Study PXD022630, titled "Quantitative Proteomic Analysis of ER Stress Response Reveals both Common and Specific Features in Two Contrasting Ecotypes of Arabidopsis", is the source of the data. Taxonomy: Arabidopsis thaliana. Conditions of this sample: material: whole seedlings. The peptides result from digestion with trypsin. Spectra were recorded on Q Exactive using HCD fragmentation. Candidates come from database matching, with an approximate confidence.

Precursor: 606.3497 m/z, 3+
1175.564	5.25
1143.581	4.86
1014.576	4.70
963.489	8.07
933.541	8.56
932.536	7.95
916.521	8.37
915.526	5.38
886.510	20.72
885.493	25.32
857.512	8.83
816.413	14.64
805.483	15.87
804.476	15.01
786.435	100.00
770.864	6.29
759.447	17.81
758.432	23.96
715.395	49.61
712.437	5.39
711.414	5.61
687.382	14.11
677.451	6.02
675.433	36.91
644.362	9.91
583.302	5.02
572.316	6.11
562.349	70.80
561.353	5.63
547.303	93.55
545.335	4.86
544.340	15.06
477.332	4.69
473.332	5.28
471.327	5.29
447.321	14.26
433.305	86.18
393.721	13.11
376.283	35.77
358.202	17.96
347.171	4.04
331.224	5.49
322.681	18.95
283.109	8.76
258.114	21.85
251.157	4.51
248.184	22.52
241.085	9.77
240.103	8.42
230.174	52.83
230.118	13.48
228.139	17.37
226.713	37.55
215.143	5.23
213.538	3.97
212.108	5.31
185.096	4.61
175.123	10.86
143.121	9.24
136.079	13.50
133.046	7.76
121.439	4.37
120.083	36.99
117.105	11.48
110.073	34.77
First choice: (tmt)-TTDPAAVQELEGK(tmt) - 0.99
PTMs: a TMT 6/10/11-plex tag on the N-terminus and a TMT 6/10/11-plex tag on K13 | Chemical formula: C73[13C]8H135N17[15N]2O27 | Calculated monoisotopic mass: 1815.9984 Da | Intensity explained: 59% | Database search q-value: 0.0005 | Neutral mass: 1816.027 Da | Termini: one end was not made by the enzyme | Order not shown by the fragments: T2-D3
Fragment matches:
y(1) 376.283
y(2) 433.305
y(3) 562.349
y(4) 675.433
y(5) 804.476
y(6) 932.536
b(1) 331.224
b(3) 547.303
b(4) 644.362
b(5) 715.395
b(6) 786.435
y(3)-H2O 544.340
y(7)-NH3 1014.576
a(6) 758.432
VQ internal 228.139
QE-CO internal 230.118
QE-H2O internal 240.103
QE internal 258.114
whole tag 230.174
y(3)-H2O iso1 545.335
a(6) iso1 759.447
y(6) iso1 933.541